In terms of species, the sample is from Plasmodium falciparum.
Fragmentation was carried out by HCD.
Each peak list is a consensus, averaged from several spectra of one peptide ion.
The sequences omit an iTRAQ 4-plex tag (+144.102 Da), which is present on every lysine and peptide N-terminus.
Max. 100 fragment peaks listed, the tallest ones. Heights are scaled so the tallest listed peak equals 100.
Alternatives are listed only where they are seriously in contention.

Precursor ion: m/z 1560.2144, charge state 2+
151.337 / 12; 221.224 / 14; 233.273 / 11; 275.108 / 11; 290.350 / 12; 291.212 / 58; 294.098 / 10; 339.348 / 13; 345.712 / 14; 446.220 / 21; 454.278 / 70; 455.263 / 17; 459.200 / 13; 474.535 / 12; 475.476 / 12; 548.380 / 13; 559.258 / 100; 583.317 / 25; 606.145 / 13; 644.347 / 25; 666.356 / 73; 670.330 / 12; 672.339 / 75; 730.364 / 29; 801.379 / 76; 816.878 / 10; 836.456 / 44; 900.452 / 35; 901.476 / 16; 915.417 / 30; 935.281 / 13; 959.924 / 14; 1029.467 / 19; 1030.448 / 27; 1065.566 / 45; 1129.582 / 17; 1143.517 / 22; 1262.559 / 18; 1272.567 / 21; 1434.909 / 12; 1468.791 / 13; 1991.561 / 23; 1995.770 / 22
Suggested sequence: GQDNLENNNQVNNNYDTQGIM[Oxidation]EYK, 99%
PTMs: oxidation on M21
Elemental formula: C123[13C]6H199N37[15N]2O49S
Monoisotopic mass: 3118.4142 Da
Intensity explained: 67%
Cleavages seen: 12 of 23
Order not fixed by the main ion series: G1-N4, Q10-D16, T17-Q18, G19-I20
Peaks accounted for:
* 291.212 = y1
* 454.278 = y2
* 559.258 = b4
* 583.317 = y3
* 644.347 = a5
* 666.356 = y4-CH4SO
* 672.339 = b5
* 730.364 = y4
* 801.379 = b6
* 836.456 = y6-CH4SO
* 900.452 = y6
* 915.417 = b7
* 1029.467 = b8
* 1065.566 = y8-CH4SO
* 1129.582 = y8
* 1143.517 = b9
* 1272.567 = y20-NH3 2+